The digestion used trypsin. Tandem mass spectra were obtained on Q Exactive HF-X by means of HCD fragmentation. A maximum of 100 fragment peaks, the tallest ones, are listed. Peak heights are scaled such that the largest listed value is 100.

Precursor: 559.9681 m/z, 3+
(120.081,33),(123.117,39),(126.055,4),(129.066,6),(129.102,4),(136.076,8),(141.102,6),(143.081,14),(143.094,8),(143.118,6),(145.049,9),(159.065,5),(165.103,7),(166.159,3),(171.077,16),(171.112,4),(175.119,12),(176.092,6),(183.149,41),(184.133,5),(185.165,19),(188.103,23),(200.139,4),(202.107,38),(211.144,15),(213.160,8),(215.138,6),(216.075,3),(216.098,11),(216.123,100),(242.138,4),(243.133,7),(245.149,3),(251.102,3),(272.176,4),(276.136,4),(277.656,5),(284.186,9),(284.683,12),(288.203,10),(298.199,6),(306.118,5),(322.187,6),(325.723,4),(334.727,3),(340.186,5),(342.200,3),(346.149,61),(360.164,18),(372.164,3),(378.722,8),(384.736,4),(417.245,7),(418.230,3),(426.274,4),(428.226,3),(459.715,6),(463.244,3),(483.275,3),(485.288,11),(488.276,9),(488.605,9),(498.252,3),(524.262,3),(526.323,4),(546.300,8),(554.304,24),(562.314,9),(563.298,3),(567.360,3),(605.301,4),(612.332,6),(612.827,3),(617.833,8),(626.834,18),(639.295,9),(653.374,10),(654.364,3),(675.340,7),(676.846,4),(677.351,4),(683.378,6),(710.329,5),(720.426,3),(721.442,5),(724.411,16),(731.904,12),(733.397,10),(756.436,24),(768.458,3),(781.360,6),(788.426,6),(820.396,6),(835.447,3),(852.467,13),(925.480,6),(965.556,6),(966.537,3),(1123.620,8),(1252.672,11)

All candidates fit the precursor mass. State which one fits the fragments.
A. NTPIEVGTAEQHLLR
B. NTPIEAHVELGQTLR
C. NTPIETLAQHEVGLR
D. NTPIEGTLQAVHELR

Candidate D, NTPIEGTLQAVHELR.

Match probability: 99%
Assignments: y4+ = 554.304, a2+ = 188.103, y11++ = 626.834, y6+ = 724.411, y7+ = 852.467, y13++ = 731.904, y1+ = 175.119, b2+ = 216.098, y11+ = 1252.672, y5+ = 653.374, y2+ = 288.203, y10++ = 562.314, y10+ = 1123.620, y11-H2O++ = 617.833, y3+ = 417.245, y12++ = 683.378, y8+ = 965.556, int PIE = 340.186, y4++ = 277.656, y7-NH3+ = 835.447, int PIEGT = 498.252, y8++ = 483.275